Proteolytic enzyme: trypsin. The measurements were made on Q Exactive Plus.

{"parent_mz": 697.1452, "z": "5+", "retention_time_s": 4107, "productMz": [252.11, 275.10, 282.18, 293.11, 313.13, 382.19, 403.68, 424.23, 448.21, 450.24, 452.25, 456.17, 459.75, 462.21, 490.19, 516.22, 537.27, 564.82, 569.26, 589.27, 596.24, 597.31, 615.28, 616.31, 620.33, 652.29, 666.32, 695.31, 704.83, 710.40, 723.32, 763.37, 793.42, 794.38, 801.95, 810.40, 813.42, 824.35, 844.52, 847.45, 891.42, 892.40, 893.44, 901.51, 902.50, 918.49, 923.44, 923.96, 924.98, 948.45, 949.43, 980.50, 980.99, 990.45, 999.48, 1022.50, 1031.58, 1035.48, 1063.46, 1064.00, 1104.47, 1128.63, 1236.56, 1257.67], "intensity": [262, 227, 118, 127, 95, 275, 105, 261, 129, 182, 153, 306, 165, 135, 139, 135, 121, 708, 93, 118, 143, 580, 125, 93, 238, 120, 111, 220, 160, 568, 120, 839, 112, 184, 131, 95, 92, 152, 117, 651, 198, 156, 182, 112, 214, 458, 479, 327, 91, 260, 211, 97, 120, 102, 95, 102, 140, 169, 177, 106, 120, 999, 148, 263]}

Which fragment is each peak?
450.24 is y_3 +FQR, 597.31 is y_4 +F, 710.40 is y_5 +L, 847.45 is y_6 +H, 424.23 is y_6++, 918.49 is y_7 +A, 459.75 is y_7++, 1031.58 is y_8 +L, 1128.63 is y_9 +P, 564.82 is y_9++, 1257.67 is y_10 +E, 793.42 is y_13++ +DNV, 980.50 is y_16++ +NPY, 824.35 is b_7, 462.21 is b_8++ +V, 1022.50 is b_9 +V, 1063.46 is b_18++, 620.33 is y_10-H2O++, 403.68 is b_7-H2O++, 252.11 is internal HN, 282.18 is internal PLA, 490.19 is internal NPYD

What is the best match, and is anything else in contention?
DLTDQHNVVVTYHNPYDNVEPLAHLFFQR
Confidence: almost certain

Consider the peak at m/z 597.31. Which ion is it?
At m/z 597.31 the ion is y_4, which denotes the last 4 residues (FFQR), charge 1+.

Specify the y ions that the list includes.
y3, y4, y5, y6, y7, y8, y9, y10, y13 and y16.

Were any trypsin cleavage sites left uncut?
Zero missed sites.